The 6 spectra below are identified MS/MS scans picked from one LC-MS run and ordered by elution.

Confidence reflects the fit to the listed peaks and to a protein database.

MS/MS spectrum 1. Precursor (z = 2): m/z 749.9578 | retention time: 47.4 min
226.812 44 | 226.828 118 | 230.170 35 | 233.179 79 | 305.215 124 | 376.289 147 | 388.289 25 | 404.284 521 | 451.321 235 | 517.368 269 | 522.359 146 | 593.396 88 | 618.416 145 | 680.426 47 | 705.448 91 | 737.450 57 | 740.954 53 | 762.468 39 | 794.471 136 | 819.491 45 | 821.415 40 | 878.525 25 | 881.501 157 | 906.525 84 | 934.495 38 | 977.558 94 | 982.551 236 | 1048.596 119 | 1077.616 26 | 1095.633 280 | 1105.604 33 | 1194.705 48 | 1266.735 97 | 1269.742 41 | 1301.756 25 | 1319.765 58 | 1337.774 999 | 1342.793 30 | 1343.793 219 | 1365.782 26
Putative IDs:
* (tmtpro)-VITSGGSAAK(tmtpro): very strong, 99%
Chemical formula: C53[13C]14H117N13[15N]4O20
Annotated peaks: {"451.321": "y1 +K(tmtpro)", "522.359": "y2 +A", "593.396": "y3 +A", "680.426": "y4 +S", "737.450": "y5 +G", "794.471": "y6 +G", "881.501": "y7 +S", "982.551": "y8 +T", "1095.633": "y9 +I", "404.284": "b1 +(tmtpro)-V", "517.368": "b2 +I", "618.416": "b3 +T", "705.448": "b4 +S", "762.468": "b5 +G", "819.491": "b6 +G", "906.525": "b7 +S", "977.558": "b8 +A", "1048.596": "b9 +A", "1077.616": "y9-H2O", "376.289": "a1", "878.525": "a7", "740.954": "prec-H2O++", "305.215": "intact tag"}

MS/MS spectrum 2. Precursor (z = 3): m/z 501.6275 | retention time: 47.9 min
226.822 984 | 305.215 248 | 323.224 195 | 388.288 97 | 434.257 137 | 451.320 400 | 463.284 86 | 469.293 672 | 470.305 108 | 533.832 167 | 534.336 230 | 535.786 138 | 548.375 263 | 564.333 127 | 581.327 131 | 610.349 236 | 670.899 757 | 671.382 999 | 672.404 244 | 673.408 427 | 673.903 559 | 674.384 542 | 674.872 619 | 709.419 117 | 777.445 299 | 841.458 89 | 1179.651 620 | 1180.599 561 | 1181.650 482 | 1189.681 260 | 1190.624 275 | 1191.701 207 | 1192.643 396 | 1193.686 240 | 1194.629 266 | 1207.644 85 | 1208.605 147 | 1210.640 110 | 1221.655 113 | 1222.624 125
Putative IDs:
* (tmtpro)-EFMSRPK(tmtpro): strong, 90%
Chemical formula: C55[13C]14H113N13[15N]4O17S
Annotated peaks: {"451.320": "y1 +K(tmtpro)", "548.375": "y2 +P", "434.257": "b1 +(tmtpro)-E", "581.327": "b2 +F", "305.215": "intact tag"}

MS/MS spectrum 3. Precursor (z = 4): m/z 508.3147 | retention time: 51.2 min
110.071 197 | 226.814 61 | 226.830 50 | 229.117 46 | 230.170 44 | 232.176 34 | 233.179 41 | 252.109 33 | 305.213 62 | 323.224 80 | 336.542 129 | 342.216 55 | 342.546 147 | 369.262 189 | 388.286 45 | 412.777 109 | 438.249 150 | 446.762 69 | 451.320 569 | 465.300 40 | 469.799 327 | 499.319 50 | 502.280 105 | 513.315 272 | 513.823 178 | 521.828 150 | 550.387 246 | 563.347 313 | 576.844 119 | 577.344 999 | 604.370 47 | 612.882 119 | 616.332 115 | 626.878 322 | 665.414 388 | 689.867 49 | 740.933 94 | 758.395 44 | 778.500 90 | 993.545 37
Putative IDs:
* (tmtpro)-K(tmtpro)SNSQVIDVK(tmtpro): very strong, 99%
Chemical formula: C71[13C]21H159N17[15N]6O26
Annotated peaks: {"451.320": "y1 +K(tmtpro)", "550.387": "y2 +V", "665.414": "y3 +D", "778.500": "y4 +I", "369.262": "b1++ +(tmtpro)-K(tmtpro)", "412.777": "b2++ +S", "469.799": "b3++ +N", "513.315": "b4++ +S", "577.344": "b5++ +Q", "626.878": "b6++ +V", "740.933": "b8++ +ID", "229.117": "ID internal", "305.213": "intact tag"}

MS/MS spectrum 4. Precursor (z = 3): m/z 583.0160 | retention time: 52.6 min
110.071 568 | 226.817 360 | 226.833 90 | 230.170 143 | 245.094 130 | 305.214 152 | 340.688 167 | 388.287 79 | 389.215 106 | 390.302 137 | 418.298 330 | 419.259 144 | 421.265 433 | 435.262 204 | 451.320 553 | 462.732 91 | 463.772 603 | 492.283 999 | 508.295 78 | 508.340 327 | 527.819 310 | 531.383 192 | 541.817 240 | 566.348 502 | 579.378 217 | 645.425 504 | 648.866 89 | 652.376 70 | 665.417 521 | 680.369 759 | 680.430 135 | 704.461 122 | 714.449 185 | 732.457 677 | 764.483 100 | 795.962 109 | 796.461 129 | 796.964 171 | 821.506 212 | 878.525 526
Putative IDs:
* (tmtpro)-IINSHGGVVDK(tmtpro): very strong, 99%
Chemical formula: C65[13C]14H133N17[15N]4O22
Annotated peaks: {"451.320": "y1 +K(tmtpro)", "566.348": "y2 +D", "665.417": "y3 +V", "764.483": "y4 +V", "821.506": "y5 +G", "878.525": "y6 +G", "508.295": "y7++ +H", "418.298": "b1 +(tmtpro)-I", "531.383": "b2 +I", "645.425": "b3 +N", "732.457": "b4 +S", "435.262": "b5++ +H", "463.772": "b6++ +G", "492.283": "b7++ +G", "541.817": "b8++ +V", "648.866": "b10++ +VD", "714.449": "b4-H2O", "390.302": "a1", "704.461": "a4", "110.071": "Imm-H", "305.214": "intact tag"}

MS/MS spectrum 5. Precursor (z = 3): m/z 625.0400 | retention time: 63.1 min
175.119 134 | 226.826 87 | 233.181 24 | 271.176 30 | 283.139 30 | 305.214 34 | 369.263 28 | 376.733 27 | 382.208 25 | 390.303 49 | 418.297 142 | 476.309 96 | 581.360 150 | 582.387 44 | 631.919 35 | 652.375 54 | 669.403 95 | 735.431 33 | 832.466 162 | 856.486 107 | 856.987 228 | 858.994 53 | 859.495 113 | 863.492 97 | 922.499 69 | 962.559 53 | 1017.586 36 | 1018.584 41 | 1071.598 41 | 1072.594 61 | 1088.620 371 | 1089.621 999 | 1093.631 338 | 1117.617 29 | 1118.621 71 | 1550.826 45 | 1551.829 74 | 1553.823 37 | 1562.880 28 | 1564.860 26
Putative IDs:
* (tmtpro)-K(tmtpro)VDLVVYTGDR: strong, 90%
Chemical formula: C72[13C]14H143N17[15N]4O24
Annotated peaks: {"175.119": "y1 +R", "922.499": "y8", "369.263": "b1++ +(tmtpro)-K(tmtpro)", "476.309": "b3++ +VD", "582.387": "b5++ +LV", "631.919": "b6++ +V", "305.214": "intact tag"}

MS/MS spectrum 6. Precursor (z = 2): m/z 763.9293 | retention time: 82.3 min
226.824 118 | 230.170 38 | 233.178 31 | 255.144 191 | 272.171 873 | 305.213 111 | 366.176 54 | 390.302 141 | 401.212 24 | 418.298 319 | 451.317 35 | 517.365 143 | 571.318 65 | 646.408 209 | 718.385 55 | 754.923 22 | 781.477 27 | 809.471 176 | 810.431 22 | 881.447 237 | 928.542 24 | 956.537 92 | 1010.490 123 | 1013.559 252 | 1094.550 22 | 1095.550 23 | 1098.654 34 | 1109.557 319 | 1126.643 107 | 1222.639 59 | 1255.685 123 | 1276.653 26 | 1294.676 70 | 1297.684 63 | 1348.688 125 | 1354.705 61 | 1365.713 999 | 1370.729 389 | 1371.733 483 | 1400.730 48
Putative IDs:
* (tmtpro)-IVEYFGIEPR: very strong, 99%
Chemical formula: C66[13C]7H112N14[15N]2O19
Annotated peaks: {"272.171": "y2 +PR", "401.212": "y3 +E", "571.318": "y5 +GI", "718.385": "y6 +F", "881.447": "y7 +Y", "1010.490": "y8 +E", "1109.557": "y9 +V", "418.298": "b1 +(tmtpro)-I", "517.365": "b2 +V", "646.408": "b3 +E", "809.471": "b4 +Y", "956.537": "b5 +F", "1013.559": "b6 +G", "1126.643": "b7 +I", "1255.685": "b8 +E", "255.144": "y2-NH3", "390.302": "a1", "781.477": "a4", "928.542": "a5", "1098.654": "a7", "754.923": "prec-H2O++", "305.213": "intact tag"}

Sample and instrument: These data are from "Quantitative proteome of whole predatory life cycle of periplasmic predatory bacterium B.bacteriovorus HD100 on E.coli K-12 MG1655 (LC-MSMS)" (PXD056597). The sample was obtained from Bdellovibrio bacteriovorus HD100. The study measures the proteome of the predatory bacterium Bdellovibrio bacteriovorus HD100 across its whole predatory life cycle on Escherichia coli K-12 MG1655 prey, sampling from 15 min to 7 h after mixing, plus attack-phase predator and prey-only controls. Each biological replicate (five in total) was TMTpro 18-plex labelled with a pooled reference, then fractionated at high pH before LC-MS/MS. Experimental condition: strain: HD100 and K-12 MG1655; material: cell pellet; genotype: wild type; medium: Ca/HEPES buffer. The protein sample was treated with trypsin for digestion. Spectrometer: Orbitrap Fusion Lumos.